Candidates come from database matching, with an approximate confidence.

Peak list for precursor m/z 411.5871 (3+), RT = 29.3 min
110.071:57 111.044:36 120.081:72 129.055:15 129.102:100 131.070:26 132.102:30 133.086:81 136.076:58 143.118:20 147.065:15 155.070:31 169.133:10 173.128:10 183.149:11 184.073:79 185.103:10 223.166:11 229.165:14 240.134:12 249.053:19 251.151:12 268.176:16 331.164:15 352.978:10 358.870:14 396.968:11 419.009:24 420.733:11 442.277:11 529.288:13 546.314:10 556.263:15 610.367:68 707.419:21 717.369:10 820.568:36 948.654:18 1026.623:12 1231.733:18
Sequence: KRFNKEKLGL
Estimated confidence: weak
Annotation:
| m/z | ion |
|---|---|
| 120.081 | imm(F) |
| 132.102 | y1 |
| 268.176 | b2-NH3 |
| 529.288 | b4-NH3 |
| 1026.623 | b8-H2O |
| 546.314 | b4 |

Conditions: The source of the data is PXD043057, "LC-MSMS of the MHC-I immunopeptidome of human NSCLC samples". The sample is from Homo sapiens. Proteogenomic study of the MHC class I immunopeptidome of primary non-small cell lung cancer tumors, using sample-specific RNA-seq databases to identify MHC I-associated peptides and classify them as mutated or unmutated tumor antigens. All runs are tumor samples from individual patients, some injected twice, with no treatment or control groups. Sample details: material: lung tumor tissue; clinical group: non-small cell lung carcinoma; extract: MHC class I immunoprecipitation (W6/32), eluted peptides. The spectra come from peptides that were not subjected to protease digestion. Mass spectrometer: orbitrap.